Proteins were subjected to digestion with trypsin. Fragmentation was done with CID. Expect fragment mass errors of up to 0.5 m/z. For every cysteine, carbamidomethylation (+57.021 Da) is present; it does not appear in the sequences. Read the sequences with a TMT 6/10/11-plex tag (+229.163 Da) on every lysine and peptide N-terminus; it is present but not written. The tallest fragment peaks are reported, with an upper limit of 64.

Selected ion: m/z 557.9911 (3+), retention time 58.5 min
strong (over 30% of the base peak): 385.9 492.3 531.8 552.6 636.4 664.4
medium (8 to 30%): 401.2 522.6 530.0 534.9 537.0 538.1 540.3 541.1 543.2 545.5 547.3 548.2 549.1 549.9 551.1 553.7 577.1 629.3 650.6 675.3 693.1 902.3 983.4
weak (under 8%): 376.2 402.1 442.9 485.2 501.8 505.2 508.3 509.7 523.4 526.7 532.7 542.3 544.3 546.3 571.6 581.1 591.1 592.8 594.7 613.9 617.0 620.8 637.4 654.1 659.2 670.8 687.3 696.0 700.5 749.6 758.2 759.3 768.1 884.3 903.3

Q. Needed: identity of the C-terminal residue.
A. R, that is, arginine.

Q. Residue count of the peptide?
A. Peptide length = 13 residues.

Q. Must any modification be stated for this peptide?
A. No.

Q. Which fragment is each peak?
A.
401.2 y3 +ILR
629.3 y5 +LD
758.2 y6 +E
902.3 y8 +SG
485.2 b2 +RV
522.6 b8 2+
636.4 b10 2+ +LD
693.1 b11 2+ +I
385.9 b5 2+ or b1
402.1 y3 13C
903.3 y8 13C

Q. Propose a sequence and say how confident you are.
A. RVLGDSGELDILR - near certain, 98%